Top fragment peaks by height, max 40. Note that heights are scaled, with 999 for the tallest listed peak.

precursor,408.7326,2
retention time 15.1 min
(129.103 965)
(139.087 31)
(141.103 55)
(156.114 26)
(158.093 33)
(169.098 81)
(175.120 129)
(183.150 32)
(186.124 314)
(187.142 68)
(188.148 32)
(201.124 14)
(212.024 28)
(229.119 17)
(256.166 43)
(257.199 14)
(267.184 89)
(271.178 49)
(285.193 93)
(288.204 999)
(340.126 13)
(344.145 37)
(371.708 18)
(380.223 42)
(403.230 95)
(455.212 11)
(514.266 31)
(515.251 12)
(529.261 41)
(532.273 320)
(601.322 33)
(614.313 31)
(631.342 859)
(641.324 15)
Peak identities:
y1 175.120
y2 288.204
y3 403.230
y4 532.273
y5 631.342
y6 2+ 380.223
b2 186.124
b3 285.193
b5 529.261
y1-NH3 158.093
y2-NH3 271.178
y4-H2O 514.266
y4-NH3 515.251
y5-NH3 614.313
y6-NH3 2+ 371.708
b2-NH3 169.098
b3-H2O 267.184
a3 257.199
internal-VE-CO 201.124
internal-VE 229.119
internal-VED 344.145
Likeliest peptide: GKVEDLR
Probability correct: 99%
Runners-up: none
Mods: none; Molecular formula: C34H61N11O12; Calculated mass: 815.4501 Da; Error: +0.6 ppm; Share of listed intensity explained: 71%; Cleavages seen: 6 of 6; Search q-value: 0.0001; Organism: Brucella abortus; Neutral mass: 815.451 Da

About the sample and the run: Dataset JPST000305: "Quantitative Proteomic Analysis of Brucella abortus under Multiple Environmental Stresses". Derived from Brucella abortus. The proteins had been digested by trypsin. These spectra were measured on Q Exactive.